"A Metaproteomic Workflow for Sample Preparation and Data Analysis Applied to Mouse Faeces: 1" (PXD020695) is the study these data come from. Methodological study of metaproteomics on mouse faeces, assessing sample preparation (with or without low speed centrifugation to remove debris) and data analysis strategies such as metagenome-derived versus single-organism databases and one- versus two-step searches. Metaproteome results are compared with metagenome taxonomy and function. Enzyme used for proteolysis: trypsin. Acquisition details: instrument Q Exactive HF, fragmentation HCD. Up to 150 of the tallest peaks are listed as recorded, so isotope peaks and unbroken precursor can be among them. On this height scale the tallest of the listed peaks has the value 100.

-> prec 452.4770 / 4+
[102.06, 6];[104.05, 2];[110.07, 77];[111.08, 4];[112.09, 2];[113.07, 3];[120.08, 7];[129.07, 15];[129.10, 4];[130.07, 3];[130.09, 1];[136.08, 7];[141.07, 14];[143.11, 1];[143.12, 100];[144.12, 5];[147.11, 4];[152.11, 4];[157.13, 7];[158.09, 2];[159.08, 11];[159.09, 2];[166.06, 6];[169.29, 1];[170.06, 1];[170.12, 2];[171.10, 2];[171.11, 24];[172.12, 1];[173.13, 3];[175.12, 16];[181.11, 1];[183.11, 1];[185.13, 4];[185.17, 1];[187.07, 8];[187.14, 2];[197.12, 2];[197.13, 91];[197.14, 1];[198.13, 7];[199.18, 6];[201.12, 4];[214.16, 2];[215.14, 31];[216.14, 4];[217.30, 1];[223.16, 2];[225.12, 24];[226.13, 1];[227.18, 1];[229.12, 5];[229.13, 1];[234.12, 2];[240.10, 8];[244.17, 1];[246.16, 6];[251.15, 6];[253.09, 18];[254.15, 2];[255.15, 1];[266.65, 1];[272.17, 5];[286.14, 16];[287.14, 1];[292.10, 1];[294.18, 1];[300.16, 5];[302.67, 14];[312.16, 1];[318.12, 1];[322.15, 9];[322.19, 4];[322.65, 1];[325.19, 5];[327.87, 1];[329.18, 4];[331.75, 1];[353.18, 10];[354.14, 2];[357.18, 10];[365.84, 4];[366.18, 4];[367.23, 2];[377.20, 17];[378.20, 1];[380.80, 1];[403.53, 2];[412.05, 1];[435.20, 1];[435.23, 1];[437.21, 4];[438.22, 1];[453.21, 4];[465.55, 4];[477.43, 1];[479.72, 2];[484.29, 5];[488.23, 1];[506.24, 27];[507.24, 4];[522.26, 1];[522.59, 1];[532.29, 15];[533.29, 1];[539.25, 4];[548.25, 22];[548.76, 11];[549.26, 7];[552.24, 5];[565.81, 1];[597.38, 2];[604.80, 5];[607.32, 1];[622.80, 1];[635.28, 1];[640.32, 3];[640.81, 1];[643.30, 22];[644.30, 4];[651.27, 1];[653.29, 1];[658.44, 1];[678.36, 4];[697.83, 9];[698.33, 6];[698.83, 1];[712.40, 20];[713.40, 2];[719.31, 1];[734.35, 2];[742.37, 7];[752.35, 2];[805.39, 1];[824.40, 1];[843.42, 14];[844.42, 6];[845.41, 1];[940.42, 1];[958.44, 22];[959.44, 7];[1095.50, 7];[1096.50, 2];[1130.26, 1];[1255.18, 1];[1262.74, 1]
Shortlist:
1) ELGLDAIHDTVHEMAR [firm, 99%]
PTMs: none; Molecular formula: C76H123N23O26S; Calculated mass: 1805.8730 Da; Precursor mass error: +3.2 ppm; Bonds covered: 14 of 15; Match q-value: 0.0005
Ion assignments: 143.12 = internal LG-CO | 110.07 = H immonium | 215.14 = a2 | 506.24 = y4 | 225.12 = b2-H2O | 171.11 = internal LG | 643.30 = y5 | 958.44 = y8 | 548.25 = y9++ | 253.09 = internal HD | 377.20 = y3 | 286.14 = internal GLD | 175.12 = y1 | 843.42 = y7 | 159.08 = internal DA-CO | 548.76 = y9++ isotope | 357.18 = internal GLDA | 697.83 = y12++ | 322.15 = y5++ | 187.07 = internal DA | 959.44 = y8 isotope | 1095.50 = y9 | 549.26 = y9++ 2nd isotope | 157.13 = internal AI-CO | 742.37 = y6 | 251.15 = internal IH | 698.33 = y12++ isotope | 246.16 = y2 | 102.06 = a1 | 844.42 = y7 isotope | 144.12 = internal LG-CO isotope | 229.12 = internal LD | 300.16 = b3 | 604.80 = y10++ | 366.18 = internal IHD | 507.24 = y4 isotope | 111.08 = H immonium isotope | 539.25 = y9-H2O++ | 644.30 = y5 isotope | 437.21 = internal DAIH | 201.12 = internal TV | 322.19 = internal AIH | 453.21 = internal HDTV | 465.55 = y12+++ | 185.13 = internal AI | 365.84 = y9+++ | 216.14 = a2 isotope | 173.13 = internal TV-CO | 640.32 = y11++ | 1096.50 = y9 isotope | 403.53 = y10+++ | 354.14 = internal HDT | 223.16 = internal IH-CO | 479.72 = y8++ | 104.05 = M immonium | 158.09 = y1-NH3 | 112.09 = R-NH3 immonium | 378.20 = y3 isotope | 698.83 = y12++ 2nd isotope | 172.12 = internal LG isotope | 229.13 = y2-NH3 | 940.42 = y8-H2O | 226.13 = b2-H2O isotope | 438.22 = internal DAIH isotope | 322.65 = y5++ isotope | 640.81 = y11++ isotope | 287.14 = internal GLD isotope | 183.11 = internal TV-H2O | 845.41 = y7 2nd isotope | 488.23 = y4-H2O | 522.59 = y14+++ isotope | 522.26 = y14+++